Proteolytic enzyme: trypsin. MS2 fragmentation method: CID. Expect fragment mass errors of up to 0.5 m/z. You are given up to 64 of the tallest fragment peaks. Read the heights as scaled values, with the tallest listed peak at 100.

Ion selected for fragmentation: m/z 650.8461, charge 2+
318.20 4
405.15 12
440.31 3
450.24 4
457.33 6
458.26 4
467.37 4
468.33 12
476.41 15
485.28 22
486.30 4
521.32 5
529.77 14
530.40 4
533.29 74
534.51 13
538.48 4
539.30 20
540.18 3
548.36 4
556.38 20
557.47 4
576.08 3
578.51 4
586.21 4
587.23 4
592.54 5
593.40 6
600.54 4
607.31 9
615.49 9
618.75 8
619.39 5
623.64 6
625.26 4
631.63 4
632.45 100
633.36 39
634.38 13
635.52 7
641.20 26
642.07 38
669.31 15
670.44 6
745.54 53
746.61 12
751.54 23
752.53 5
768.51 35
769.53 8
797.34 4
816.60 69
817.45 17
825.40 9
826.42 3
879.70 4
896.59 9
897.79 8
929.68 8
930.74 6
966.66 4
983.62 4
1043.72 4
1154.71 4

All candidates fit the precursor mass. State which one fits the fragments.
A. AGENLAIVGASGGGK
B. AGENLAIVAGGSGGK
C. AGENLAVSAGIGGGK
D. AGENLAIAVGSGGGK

Candidate A. b and y ions matched: 19 for A, 15 for B, 11 for C and 15 for D.

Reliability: near certain, 99%
Annotated peaks: y8 632.45, y7 533.29, y10 816.60, y9 745.54, y8 isotope 633.36, prec-H2O++ 642.07, b8 768.51, b8-NH3 751.54, b5 485.28, b6-NH3 539.30, b6 556.38, y10 isotope 817.45, b7 669.31, y6 476.41, b5-NH3 468.33, y9 isotope 746.61, b10 896.59, y14++ or y8-NH3 615.49, b9 825.40, y11 929.68, b8 isotope 769.53, y11 isotope 930.74, b7 isotope 670.44, a5 457.33, b8-NH3 isotope 752.53, b6 isotope 557.47, b6-H2O 538.48, b5-H2O 467.37, b5 isotope 486.30, y12 1043.72, b11 983.62, b11-NH3 966.66, y4 318.20, b6-NH3 isotope 540.18, b9 isotope 826.42